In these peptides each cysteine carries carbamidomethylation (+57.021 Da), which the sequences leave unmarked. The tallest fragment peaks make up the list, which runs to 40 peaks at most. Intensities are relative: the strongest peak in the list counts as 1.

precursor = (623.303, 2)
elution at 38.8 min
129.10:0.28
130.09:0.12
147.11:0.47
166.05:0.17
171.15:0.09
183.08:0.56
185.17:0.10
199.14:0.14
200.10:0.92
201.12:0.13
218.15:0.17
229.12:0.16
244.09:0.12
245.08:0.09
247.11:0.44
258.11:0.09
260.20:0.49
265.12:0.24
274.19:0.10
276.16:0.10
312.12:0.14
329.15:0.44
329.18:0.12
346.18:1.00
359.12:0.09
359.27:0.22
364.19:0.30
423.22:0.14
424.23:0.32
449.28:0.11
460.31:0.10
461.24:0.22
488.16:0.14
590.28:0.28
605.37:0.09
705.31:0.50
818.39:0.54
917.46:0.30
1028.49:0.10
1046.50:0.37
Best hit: AQEVIDENEAK [99%]
PTMs: none; Elemental formula: C51H84N14O22; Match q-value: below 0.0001; Source protein: Signal recognition particle protein (ffh, D5RDD1); Residues: 306-316; Observed mass: 1244.591 Da; Stretches of unproven order: A1-Q2, N8-E9
Assigned peaks: y1 at 147.11, y2 at 218.15, y4 at 461.24, y5 at 590.28, y6 at 705.31, y7 at 818.39, y8 at 917.46, y9 at 1046.50, b2 at 200.10, b3 at 329.15, y1-H2O at 129.10, y1-NH3 at 130.09, y2-NH3 at 201.12, y3-H2O at 329.18, y9-H2O at 1028.49, b2-NH3 at 183.08, b3-NH3 at 312.12, int(EV) at 229.12, int(EN) at 244.09, int(DE) at 245.08, int(QE) at 258.11, int(DEN) at 359.12, int(DENE) at 488.16

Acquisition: Material from Fusobacterium nucleatum subsp. nucleatum ATCC 23726 was analysed. Sample details: strain: ATCC 23726; material: cells; genome: NZ_CP028109.1. Enzyme used for proteolysis: trypsin. Fragmentation: HCD; instrument: Orbitrap Fusion.